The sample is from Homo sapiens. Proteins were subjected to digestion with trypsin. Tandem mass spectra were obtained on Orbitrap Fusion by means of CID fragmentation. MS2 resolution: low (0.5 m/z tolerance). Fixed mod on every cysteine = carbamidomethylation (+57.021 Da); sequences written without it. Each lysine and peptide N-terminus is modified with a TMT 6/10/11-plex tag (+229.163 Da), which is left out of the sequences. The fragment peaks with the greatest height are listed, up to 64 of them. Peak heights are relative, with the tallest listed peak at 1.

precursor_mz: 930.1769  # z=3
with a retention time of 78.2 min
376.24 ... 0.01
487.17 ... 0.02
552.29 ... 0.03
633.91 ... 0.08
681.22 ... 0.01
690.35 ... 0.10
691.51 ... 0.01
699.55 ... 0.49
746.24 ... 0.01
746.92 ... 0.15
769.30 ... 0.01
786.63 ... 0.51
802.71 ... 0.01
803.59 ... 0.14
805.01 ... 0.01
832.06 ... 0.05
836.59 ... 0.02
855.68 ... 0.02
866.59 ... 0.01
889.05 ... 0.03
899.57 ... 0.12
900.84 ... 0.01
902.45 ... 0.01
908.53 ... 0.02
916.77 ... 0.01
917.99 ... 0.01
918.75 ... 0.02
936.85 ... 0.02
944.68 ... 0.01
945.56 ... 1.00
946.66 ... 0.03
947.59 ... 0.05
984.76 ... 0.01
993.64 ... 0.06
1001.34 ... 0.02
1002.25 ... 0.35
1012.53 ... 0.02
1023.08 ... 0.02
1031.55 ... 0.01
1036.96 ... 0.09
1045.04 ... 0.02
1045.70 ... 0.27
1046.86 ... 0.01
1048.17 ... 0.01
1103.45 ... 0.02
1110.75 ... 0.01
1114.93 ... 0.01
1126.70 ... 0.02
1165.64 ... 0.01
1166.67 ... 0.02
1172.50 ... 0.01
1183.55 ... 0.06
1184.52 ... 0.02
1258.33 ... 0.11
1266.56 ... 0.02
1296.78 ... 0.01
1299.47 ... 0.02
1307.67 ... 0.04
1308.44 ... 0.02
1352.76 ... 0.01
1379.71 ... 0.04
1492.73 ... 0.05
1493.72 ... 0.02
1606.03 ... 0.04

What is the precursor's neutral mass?
Neutral mass: 2787.509 Da; formula: (m/z − 1.00728) × 3.

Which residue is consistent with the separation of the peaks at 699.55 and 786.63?
Observed 87.08, residue mass 87.03, matched to serine (S).

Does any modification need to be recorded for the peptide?
None to report.

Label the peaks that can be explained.
y6 699.55; y7 786.63; y8 899.57; y11 1183.55; b9++ 633.91; b10 1379.71; b10++ 690.35; b11 1492.73; b11++ 746.92; b12 1606.03; b12++ 803.59; b13++ 832.06; b14++ 889.05; b15++ 945.56; b16++ 1002.25; b21++ 1258.33; b22++ 1307.67; b17-H2O++ or y18-NH3++ 1036.96; y11 M+1 1184.52; b11 M+1 1493.72

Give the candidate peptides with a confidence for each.
AAAEQQQFYLLLGNLLSPDNVVR
Confidence in the match: 99%

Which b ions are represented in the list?
b9, b10, b11, b12, b13, b14, b15, b16, b21 and b22.

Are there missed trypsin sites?
None.